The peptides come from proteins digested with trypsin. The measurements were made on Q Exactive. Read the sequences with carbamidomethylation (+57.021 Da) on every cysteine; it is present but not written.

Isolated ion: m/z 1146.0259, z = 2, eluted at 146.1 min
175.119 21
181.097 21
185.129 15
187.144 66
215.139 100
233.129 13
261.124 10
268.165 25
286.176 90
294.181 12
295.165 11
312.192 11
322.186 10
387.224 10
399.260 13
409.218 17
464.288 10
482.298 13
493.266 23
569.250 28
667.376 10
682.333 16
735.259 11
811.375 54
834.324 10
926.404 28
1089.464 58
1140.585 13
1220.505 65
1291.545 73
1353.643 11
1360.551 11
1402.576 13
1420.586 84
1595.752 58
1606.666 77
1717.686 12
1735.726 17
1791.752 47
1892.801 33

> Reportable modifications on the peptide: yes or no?
No, none to report.

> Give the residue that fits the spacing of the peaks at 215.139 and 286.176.
Gap: 71.037 | Match: alanine (A) | Residue mass: 71.037

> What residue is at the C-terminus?
R, that is, arginine.

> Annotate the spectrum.
175.119 y1, 185.129 int LA, 187.144 a2, 215.139 b2, 268.165 b3-H2O, 286.176 b3, 322.186 y2, 399.260 b4, 409.218 y3, 482.298 b5-H2O, 569.250 y4, 667.376 b7-H2O, 682.333 y5, 811.375 y6, 926.404 y7, 1089.464 y8, 1220.505 y9, 1291.545 y10, 1402.576 y11-H2O, 1420.586 y11, 1606.666 y12, 1717.686 y13-NH3, 1791.752 y14, 1892.801 y15

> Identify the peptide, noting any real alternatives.
TLALTGQWEAMYDEICSFR - 99%

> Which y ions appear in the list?
y1, y2, y3, y4, y5, y6, y7, y8, y9, y10, y11, y12, y14 and y15.

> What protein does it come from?
Deoxyribose-phosphate aldolase (A0A8P4KMP5), residues 180 to 198 (other genes whose proteins hold it: 6).

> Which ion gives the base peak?
m/z: 215.139 | Ion: b2 | Description: the first 2 residues (TL), charge 1+